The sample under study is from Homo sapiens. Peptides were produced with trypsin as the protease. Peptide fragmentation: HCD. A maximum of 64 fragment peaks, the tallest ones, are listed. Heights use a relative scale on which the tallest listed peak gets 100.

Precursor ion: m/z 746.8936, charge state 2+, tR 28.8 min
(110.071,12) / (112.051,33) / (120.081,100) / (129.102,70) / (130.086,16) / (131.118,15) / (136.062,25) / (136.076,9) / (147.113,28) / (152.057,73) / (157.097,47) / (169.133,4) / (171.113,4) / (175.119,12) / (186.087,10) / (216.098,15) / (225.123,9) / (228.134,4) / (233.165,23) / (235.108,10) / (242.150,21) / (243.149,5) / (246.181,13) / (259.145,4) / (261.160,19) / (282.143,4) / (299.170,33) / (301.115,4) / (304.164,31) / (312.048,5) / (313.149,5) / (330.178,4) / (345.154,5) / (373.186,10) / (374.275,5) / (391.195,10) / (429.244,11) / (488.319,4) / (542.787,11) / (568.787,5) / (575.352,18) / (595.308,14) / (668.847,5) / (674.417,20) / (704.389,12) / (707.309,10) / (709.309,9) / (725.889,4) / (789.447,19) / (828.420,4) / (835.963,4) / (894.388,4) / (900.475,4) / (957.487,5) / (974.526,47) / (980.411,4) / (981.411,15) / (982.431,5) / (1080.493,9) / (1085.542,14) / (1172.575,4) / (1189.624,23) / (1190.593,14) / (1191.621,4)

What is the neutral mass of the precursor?
1491.773 Da, the result of (m/z minus 1.00728) times 2.

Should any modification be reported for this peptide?
Reportable modification: yes; carbamylation on the N-terminus.

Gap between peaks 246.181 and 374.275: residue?
A difference of 128.094 is observed; it matches lysine (K), residue mass 128.095.

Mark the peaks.
y1 +K 147.113; y2 +V 246.181; y3 +K 374.275; y4 +N 488.319; y5 +S 575.352; y6 +V 674.417; y7 +D 789.447; y9 +GQ 974.526; y11 +SQ 1189.624; y11(2+) 595.308; y12(2+) +F 668.847; b1 +[Carbamyl]-L 157.097; b2 +F 304.164; b3 +S 391.195; y1-NH3 130.086; y8-NH3 900.475; y9-NH3 957.487; y10-H2O(2+) 542.787; y11-NH3 1172.575; b3-H2O 373.186; a1 129.102; internal QG 186.087; internal SQ 216.098; internal FS 235.108; internal GQD 301.115; internal SNK 330.178; internal VSNK 429.244; imm. F 120.081

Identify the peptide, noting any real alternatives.
[Carbamyl]-LFSQGQDVSNKVK, probability 99%

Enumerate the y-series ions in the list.
y1, y2, y3, y4, y5, y6, y7, y9, y11 and y12.

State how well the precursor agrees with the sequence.
The m/z should be 746.8914 in theory, so the error is +3.0 ppm.

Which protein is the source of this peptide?
Afadin (AFDN, P55196), residues 1797 to 1809.